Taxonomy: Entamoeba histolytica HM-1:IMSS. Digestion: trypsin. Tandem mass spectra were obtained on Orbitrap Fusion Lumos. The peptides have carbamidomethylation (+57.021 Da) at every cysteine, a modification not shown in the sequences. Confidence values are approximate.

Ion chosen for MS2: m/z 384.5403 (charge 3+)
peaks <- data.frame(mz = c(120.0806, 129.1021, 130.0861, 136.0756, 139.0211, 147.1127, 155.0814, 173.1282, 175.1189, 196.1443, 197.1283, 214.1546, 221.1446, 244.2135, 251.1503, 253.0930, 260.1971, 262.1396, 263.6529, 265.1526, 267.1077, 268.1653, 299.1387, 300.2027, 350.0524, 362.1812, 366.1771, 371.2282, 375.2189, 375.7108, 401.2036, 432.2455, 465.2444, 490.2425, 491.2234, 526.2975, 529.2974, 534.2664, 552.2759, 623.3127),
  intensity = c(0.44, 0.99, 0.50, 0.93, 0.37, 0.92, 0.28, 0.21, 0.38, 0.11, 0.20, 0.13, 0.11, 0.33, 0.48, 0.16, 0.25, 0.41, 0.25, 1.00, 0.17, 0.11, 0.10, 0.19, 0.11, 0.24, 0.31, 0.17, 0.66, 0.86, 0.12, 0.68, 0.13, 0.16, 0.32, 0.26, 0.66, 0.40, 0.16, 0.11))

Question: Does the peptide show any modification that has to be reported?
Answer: None to report.

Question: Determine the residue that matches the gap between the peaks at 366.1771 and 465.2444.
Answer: Taking the difference yields 99.0673, in agreement with valine (V), residue mass 99.0684.

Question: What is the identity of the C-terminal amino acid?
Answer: Lysine, i.e. K.

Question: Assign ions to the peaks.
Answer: 129.10 [y1-H2O]; 130.09 [y1-NH3]; 147.11 [y1]; 155.08 [internal-PG]; 251.15 [b2]; 253.09 [internal-HD]; 262.14 [y2]; 265.15 [y5(2+)]; 268.17 [internal-PGL]; 366.18 [b3]; 432.25 [y4]; 465.24 [b4]; 529.30 [y5]; 534.27 [b5-H2O]; 552.28 [b5]; 623.31 [b6]

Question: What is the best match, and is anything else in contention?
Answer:
- LHDVSAPGLDK [99%]

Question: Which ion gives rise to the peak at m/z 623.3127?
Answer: m/z 623.3127 represents b6, namely the first 6 residues (LHDVSA), charge 1+.

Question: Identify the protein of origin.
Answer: Leucine-rich repeat containing protein (EHI_164460, B1N3D5), residues 222 to 232.

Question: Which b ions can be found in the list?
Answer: b2, b3, b4, b5 and b6.